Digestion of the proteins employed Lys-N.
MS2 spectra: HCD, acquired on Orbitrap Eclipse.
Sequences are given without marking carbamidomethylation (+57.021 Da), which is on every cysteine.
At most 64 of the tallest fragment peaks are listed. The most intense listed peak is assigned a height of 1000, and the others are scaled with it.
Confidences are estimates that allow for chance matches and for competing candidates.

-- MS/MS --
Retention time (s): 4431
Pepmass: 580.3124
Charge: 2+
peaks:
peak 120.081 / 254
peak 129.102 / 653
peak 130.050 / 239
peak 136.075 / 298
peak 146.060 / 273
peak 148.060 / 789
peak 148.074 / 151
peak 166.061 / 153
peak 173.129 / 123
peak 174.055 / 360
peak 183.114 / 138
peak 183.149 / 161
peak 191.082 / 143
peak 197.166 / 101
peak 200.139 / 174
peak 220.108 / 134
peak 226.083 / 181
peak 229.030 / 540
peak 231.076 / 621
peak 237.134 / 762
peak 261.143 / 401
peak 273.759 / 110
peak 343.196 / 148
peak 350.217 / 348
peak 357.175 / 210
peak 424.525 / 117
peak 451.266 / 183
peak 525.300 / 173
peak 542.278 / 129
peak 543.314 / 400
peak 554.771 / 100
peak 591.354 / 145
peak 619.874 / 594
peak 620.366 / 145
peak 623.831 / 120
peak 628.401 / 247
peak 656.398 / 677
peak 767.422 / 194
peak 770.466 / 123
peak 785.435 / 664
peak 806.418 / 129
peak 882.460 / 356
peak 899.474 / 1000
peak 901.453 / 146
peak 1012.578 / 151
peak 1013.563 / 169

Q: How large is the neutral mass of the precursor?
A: The neutral mass is 1158.610 Da, from (m/z − 1.00728) × 2.

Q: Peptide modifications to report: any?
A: No, there is none to report.

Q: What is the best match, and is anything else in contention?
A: KVDSLLENLE (prob. 99%)

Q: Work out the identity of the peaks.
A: 130.05 is y1-H2O, 148.06 is y1, 261.14 is y2, 343.20 is b3, 357.18 is y3-H2O, 525.30 is b5-H2O, 543.31 is b5, 628.40 is a6, 656.40 is b6, 767.42 is b7-H2O, 785.44 is b7, 882.46 is b8-NH3, 899.47 is b8, 1012.58 is b9

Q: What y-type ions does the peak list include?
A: y1 and y2.

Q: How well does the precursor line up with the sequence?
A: The theoretical m/z is 580.3139, which gives an error of -2.6 ppm.